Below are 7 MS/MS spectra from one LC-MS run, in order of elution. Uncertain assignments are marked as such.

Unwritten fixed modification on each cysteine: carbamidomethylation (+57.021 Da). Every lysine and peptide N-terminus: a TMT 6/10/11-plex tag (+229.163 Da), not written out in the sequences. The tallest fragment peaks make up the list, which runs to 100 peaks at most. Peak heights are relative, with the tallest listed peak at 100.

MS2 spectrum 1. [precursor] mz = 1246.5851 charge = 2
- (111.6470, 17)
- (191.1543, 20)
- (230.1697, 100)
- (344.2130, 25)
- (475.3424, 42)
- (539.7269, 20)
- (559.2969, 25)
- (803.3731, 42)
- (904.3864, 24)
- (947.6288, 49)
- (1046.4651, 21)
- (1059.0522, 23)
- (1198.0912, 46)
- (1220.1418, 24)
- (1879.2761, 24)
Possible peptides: {"NSQEDSEDS(+79.97)EDKDVK": "tentative", "NSQEDS(+79.97)EDSEDKDVK": "tentative"}
Localization is not certain.
Annotated peaks (top candidate):
  230.1697 intact tag
  344.2130 b1
  475.3424 y2
  803.3731 b5
  947.6288 y4

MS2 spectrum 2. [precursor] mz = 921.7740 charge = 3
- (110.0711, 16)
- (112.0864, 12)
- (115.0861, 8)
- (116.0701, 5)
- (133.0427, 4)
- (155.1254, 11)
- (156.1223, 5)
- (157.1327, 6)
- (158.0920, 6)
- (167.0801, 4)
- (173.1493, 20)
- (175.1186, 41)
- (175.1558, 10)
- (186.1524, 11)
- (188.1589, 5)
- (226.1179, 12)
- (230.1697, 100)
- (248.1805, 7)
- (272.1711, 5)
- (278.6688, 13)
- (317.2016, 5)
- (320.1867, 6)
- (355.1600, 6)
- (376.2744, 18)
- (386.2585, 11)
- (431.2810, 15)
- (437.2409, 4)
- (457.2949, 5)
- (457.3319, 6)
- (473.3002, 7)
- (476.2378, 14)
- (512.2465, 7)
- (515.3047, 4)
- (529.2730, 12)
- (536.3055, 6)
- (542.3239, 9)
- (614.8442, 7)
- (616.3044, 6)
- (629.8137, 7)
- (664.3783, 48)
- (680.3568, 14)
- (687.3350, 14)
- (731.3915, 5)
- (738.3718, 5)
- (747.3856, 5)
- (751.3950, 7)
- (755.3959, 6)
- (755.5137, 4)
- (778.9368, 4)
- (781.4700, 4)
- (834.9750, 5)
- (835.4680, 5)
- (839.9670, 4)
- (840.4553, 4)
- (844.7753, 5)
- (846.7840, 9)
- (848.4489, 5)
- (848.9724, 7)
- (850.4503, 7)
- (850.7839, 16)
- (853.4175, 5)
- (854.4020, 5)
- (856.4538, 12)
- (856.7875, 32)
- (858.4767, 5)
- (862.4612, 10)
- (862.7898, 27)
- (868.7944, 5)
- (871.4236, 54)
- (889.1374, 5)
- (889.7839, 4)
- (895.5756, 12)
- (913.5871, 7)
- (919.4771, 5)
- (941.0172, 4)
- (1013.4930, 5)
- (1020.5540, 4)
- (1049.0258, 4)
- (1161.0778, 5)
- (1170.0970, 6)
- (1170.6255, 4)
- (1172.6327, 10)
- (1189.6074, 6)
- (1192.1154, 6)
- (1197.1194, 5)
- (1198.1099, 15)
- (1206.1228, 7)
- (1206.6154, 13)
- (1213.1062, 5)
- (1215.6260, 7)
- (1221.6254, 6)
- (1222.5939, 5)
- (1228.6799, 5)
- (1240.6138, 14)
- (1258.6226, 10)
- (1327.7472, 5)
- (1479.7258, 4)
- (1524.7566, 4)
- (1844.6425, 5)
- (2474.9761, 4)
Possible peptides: {"SRS(+79.97)GS(+79.97)SQELDVKPSASPQER": "tentative", "SRS(+79.97)GSS(+79.97)QELDVKPSASPQER": "speculative", "SRSGS(+79.97)S(+79.97)QELDVKPSASPQER": "speculative"}
Localization is not certain.
Annotated peaks (top candidate):
  112.0864 R-NH3 immonium
  158.0920 y1-NH3
  175.1186 y1
  230.1697 intact tag
  317.2016 b1
  355.1600 int PQE
  473.3002 b2
  512.2465 y4-NH3
  529.2730 y4
  542.3239 b3-H3PO4
  614.8442 y9²⁺
  616.3044 y5
  664.3783 y10²⁺
  687.3350 y6
  853.4175 y8-H2O
  854.4020 y8-NH3
  871.4236 y8
  1228.6799 y9
  1327.7472 y10

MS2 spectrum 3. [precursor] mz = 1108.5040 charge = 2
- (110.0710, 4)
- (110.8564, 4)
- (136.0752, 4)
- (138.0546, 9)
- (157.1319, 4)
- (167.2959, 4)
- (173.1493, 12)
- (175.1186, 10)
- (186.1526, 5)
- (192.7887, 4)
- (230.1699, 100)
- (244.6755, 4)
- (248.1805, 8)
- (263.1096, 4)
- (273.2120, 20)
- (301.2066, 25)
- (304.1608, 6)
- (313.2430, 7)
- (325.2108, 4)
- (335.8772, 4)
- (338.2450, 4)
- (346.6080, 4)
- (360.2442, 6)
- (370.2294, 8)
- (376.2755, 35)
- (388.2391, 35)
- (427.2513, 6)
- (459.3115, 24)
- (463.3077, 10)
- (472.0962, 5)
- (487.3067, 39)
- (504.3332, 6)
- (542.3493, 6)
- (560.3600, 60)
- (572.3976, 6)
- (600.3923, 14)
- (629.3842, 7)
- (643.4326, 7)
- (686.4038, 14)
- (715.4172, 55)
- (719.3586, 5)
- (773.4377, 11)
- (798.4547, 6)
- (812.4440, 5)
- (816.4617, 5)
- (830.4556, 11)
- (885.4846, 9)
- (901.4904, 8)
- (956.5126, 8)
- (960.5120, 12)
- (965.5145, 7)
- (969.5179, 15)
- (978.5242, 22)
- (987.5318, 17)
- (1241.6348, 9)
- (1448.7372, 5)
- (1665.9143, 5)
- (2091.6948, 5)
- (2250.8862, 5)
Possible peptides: {"ASVLDTS(+79.97)M(+15.99)SAGSGS(+79.97)PSK": "fair", "ASVLDTSM(+15.99)S(+79.97)AGSGS(+79.97)PSK": "speculative"}
Localization is not certain.
Annotated peaks (top candidate):
  230.1699 intact tag
  273.2120 a1
  301.2066 b1
  360.2442 a2
  370.2294 b2-H2O
  376.2755 y1
  388.2391 b2
  459.3115 a3
  463.3077 y2
  487.3067 b3
  542.3493 y3-H2O
  560.3600 y3
  572.3976 a4
  600.3923 b4
  629.3842 y4-H3PO4
  686.4038 y5-H3PO4
  715.4172 b5
  773.4377 y6-H3PO4
  798.4547 b6-H2O
  816.4617 b6
  830.4556 y7-H3PO4
  885.4846 b7-H3PO4
  901.4904 y8-H3PO4

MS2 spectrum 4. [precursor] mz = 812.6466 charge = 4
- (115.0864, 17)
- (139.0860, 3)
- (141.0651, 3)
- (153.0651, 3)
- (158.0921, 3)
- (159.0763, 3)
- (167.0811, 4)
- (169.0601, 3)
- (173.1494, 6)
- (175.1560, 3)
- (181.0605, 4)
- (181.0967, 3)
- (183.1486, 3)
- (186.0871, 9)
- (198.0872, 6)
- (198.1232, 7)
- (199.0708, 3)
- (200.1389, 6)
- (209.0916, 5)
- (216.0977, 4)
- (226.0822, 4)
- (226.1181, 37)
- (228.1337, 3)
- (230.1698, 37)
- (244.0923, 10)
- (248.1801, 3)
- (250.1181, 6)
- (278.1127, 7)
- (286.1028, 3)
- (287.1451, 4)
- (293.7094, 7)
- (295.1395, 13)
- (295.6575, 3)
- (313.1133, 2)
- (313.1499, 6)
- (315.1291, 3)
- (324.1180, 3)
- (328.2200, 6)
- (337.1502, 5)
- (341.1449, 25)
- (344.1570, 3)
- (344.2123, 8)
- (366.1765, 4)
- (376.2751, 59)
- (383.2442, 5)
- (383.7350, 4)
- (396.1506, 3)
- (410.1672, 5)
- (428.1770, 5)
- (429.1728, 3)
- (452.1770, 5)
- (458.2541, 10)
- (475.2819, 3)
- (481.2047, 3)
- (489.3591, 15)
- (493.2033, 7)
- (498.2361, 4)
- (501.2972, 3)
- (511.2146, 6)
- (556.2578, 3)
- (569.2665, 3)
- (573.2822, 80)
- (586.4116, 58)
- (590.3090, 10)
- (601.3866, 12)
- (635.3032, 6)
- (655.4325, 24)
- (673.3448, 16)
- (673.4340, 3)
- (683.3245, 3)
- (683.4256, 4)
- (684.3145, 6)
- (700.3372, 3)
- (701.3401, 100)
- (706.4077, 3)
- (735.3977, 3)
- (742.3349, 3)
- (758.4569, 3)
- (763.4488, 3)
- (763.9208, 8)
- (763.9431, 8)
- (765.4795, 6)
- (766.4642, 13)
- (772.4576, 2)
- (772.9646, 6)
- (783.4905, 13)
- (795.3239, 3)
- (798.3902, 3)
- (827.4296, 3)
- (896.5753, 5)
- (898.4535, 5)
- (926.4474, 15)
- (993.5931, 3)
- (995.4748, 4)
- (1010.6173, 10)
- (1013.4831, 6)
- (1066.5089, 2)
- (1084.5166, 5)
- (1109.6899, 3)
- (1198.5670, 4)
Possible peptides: {"NNDQPQSANANEPQDSTVNLQS(+79.97)PLK": "firm"}
Mods: phosphorylation on S22 | Chemical formula: C126[13C]8H218N37[15N]2O52P | Theoretical neutral mass: 3246.5560 Da
Annotated peaks:
  141.0651 int SA-H2O
  158.0921 int AN-CO
  159.0763 int SA
  186.0871 int AN
  198.0872 int QS-H2O
  198.1232 int QP-CO
  200.1389 int NL-CO
  216.0977 int QS
  226.1181 int QP
  228.1337 int NL
  230.1698 intact tag
  244.0923 int DQ
  293.7094 y3²⁺
  295.1395 int PQS-H2O
  313.1499 int PQS
  315.1291 int ANE
  328.2200 y4-H3PO4²⁺
  341.1449 int DQP
  344.1570 int SANA
  344.2123 b1
  376.2751 y1
  428.1770 int PQDS
  429.1728 int NANE
  458.2541 b2
  489.3591 y2
  556.2578 b3-NH3
  569.2665 int PQSANA
  573.2822 b3
  586.4116 y3
  655.4325 y4-H3PO4
  673.3448 a4
  683.3245 b4-H2O
  684.3145 b4-NH3
  701.3401 b4
  735.3977 y4-H2O
  783.4905 y5-H3PO4
  798.3902 b5
  896.5753 y6-H3PO4
  898.4535 a6
  926.4474 b6
  995.4748 b7-H2O
  1010.6173 y7-H3PO4
  1013.4831 b7
  1066.5089 b8-H2O
  1084.5166 b8
  1109.6899 y8-H3PO4
  1198.5670 b9

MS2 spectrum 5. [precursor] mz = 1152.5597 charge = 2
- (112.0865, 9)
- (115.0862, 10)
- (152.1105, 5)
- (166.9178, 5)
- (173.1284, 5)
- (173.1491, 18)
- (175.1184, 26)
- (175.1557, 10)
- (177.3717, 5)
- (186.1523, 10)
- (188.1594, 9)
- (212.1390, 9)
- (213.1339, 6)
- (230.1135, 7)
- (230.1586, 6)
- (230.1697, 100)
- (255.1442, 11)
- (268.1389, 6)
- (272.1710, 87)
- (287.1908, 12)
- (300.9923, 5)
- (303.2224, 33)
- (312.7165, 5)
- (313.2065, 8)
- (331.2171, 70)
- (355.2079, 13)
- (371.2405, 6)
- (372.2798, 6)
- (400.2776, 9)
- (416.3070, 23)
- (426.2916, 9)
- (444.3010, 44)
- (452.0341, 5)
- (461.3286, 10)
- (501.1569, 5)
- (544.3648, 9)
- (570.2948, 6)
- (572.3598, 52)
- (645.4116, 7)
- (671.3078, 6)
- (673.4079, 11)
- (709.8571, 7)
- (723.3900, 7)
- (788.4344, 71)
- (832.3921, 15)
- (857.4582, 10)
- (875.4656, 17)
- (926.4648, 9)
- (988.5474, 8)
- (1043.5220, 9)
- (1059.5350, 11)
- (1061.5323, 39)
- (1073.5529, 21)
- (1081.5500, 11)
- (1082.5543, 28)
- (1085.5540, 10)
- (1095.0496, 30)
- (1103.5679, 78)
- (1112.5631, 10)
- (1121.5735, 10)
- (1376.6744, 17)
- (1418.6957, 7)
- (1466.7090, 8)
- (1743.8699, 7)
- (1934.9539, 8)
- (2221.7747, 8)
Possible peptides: {"TLQTDSIDSFETQRT(+79.97)PR": "firm"}
Mods: phosphorylation on T15 | Chemical formula: C91[13C]4H156N26[15N]O37P | Theoretical neutral mass: 2303.0998 Da
Annotated peaks:
  112.0865 R-NH3 immonium
  175.1184 y1
  230.1135 int QT
  230.1697 intact tag
  255.1442 y2-NH3
  272.1710 y2
  303.2224 a1
  331.2171 b1
  355.2079 y3-H3PO4
  416.3070 a2
  426.2916 b2-H2O
  444.3010 b2
  544.3648 a3
  572.3598 b3
  645.4116 a4
  673.4079 b4
  709.8571 y12-H3PO4²⁺
  788.4344 b5
  857.4582 b6-H2O
  875.4656 b6
  926.4648 b14²⁺
  988.5474 b7
  1103.5679 b8
  1418.6957 y12-H3PO4
  1466.7090 b11
  1934.9539 b15-H3PO4

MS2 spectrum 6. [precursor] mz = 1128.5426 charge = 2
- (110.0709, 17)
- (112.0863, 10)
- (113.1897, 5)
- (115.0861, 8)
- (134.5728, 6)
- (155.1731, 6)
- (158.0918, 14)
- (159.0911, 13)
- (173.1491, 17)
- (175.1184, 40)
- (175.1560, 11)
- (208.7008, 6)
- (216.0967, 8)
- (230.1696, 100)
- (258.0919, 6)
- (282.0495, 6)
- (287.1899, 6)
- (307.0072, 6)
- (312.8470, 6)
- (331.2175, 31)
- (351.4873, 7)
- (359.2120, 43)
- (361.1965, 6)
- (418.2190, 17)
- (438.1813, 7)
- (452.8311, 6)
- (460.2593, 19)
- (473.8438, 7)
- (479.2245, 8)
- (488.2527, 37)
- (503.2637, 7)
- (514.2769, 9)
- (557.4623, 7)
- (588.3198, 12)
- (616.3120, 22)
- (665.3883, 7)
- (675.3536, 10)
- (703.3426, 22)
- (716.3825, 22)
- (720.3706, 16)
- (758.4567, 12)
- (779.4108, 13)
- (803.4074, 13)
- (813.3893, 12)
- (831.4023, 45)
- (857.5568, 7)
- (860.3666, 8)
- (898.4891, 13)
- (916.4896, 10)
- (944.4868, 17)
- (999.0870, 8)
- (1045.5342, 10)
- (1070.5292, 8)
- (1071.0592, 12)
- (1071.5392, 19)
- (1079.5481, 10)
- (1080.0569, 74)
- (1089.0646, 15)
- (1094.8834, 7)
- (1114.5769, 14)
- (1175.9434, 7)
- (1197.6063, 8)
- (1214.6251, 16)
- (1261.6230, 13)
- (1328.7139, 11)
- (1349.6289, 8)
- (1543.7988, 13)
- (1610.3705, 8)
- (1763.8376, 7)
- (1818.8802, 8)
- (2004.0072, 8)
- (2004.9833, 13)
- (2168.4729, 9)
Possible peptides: {"EEQSQITS(+79.97)QVTGQIGWR": "tentative", "EEQSQITSQVT(+79.97)GQIGWR": "tentative"}
Localization is not certain.
Annotated peaks (top candidate):
  112.0863 R-NH3 immonium
  158.0918 y1-NH3
  159.0911 W immonium
  175.1184 y1
  216.0967 int QS
  230.1696 intact tag
  331.2175 a1
  359.2120 b1
  361.1965 y2
  418.2190 y3
  460.2593 a2
  488.2527 b2
  514.2769 y4-NH3
  588.3198 a3
  616.3120 b3
  675.3536 a4
  703.3426 b4
  716.3825 y6
  803.4074 a5
  813.3893 b5-H2O
  831.4023 b5
  898.4891 y8-H2O
  916.4896 y8
  944.4868 b6
  1045.5342 b7
  1079.5481 prec-H3PO4²⁺
  1214.6251 y11-H3PO4

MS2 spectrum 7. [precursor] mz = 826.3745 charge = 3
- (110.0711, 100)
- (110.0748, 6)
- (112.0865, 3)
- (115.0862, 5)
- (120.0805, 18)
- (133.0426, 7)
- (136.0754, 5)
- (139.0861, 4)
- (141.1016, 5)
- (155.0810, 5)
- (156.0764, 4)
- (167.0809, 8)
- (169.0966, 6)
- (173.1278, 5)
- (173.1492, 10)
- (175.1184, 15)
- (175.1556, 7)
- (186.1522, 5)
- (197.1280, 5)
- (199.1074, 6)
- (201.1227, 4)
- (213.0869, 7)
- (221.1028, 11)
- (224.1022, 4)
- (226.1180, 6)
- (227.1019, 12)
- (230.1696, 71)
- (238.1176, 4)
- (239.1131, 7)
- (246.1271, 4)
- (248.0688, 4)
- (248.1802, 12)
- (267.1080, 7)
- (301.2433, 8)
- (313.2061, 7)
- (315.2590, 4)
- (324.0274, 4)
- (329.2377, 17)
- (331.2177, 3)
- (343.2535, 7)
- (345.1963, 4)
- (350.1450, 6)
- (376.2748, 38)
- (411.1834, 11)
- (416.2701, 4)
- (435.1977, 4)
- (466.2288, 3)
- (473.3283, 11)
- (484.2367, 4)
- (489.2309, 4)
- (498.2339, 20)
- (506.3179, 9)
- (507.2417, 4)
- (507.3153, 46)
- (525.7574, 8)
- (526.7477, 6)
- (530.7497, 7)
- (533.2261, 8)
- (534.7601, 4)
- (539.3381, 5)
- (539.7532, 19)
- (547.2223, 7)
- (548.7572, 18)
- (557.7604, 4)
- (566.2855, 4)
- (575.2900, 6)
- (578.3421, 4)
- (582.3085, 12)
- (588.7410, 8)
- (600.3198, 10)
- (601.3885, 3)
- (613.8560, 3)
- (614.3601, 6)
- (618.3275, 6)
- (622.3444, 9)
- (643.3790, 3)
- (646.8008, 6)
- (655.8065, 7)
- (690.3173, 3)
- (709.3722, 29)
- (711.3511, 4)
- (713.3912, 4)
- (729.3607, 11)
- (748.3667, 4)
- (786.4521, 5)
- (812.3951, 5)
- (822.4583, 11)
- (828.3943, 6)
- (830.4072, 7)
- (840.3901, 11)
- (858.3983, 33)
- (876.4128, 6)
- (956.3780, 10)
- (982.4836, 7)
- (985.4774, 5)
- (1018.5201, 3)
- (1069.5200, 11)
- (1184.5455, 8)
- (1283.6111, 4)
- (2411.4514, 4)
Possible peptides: {"VSS(+79.97)DEEHTVDSCISDMK": "good"}
Mods: phosphorylation on S3 | Chemical formula: C92[13C]8H164N23[15N]2O41PS2 | Theoretical neutral mass: 2476.0905 Da
Annotated peaks:
  110.0711 H immonium
  133.0426 C(cam) immonium
  173.1278 int TV-CO
  201.1227 int TV
  221.1028 int HT-H2O
  230.1696 intact tag
  239.1131 int HT
  248.0688 int SC
  267.1080 int EH
  301.2433 a1
  329.2377 b1
  376.2748 y1
  416.2701 b2
  498.2339 b7-H3PO4²⁺
  507.3153 y2
  526.7477 y7-NH3²⁺
  547.2223 b7²⁺
  548.7572 b8-H3PO4²⁺
  588.7410 b8-H2O²⁺
  600.3198 b4-H3PO4
  622.3444 y3
  655.8065 b10-H3PO4²⁺
  709.3722 y4
  729.3607 b5-H3PO4
  822.4583 y5
  858.3983 b6-H3PO4
  956.3780 b6
  982.4836 y6
  1069.5200 y7
  1184.5455 y8
  1283.6111 y9

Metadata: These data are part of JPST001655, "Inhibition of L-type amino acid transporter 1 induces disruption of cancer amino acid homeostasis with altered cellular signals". Sample organism: Homo sapiens. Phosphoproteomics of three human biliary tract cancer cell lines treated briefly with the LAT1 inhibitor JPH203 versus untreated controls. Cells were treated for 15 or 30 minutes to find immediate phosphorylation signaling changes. Sample details: material: biliary tract cancer cells; strain: KKU-100; time: 15 min; extract: Fe(III)-IMAC phosphopeptide enrichment. The protease here was trypsin. MS instrument: Q Exactive.